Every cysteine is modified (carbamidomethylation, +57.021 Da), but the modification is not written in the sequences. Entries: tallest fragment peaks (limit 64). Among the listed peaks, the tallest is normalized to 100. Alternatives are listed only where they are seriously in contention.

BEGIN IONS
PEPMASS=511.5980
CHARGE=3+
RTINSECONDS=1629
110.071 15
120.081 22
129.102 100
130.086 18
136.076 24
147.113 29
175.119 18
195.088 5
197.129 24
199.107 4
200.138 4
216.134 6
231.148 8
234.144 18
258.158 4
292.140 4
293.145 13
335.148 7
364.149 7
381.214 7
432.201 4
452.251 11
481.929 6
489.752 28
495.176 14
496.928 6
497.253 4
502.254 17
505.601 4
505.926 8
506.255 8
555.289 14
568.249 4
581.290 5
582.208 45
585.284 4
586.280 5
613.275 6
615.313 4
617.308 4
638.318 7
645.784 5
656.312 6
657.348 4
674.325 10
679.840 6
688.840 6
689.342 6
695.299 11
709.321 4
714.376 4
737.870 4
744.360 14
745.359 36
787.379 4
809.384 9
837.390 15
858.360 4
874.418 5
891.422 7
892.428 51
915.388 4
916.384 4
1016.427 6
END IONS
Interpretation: RTPAEIREEFER
Assignment confidence: almost certain
Other possibilities: none in contention
PTMs: none
Backbone bonds with an ion: 6 of 11
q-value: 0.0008
Precursor neutral mass: 1531.772 Da
Order not shown by the fragments: P3-E5, I6-R7, E8-F10
Explained peaks:
| m/z | ion |
|---|---|
| 120.081 | immonium F |
| 175.119 | y1 |
| 258.158 | b2 |
| 489.752 | y7^2+ |
| 505.601 | parent-18^3+ |
| 505.926 | parent-17^3+ |
| 555.289 | b5 |
| 581.290 | y9-17^2+ |
| 615.313 | b10^2+ |
| 638.318 | y10^2+ |
| 679.840 | b11^2+ |
| 688.840 | y11^2+ |
| 689.342 | y11^2+ isotope |
| 709.321 | y5 |
Probable co-eluting peptide: KFYEAFSK, charge 2, m/z 510.26; its peaks: y1 147.113, y2 234.144, y3 381.214, y4 452.251, y6 744.360, y7 891.422

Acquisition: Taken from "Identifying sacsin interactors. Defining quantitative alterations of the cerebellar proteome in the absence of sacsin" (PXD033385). The study's record names Homo sapiens and Mus musculus. The sample: strain: C57BL/6; material: cerebellum; genotype: wild type; extract: whole tissue lysate (8 M urea); method: Orbitrap Exploris 480. The proteins underwent trypsin digestion. The method of fragmentation was HCD.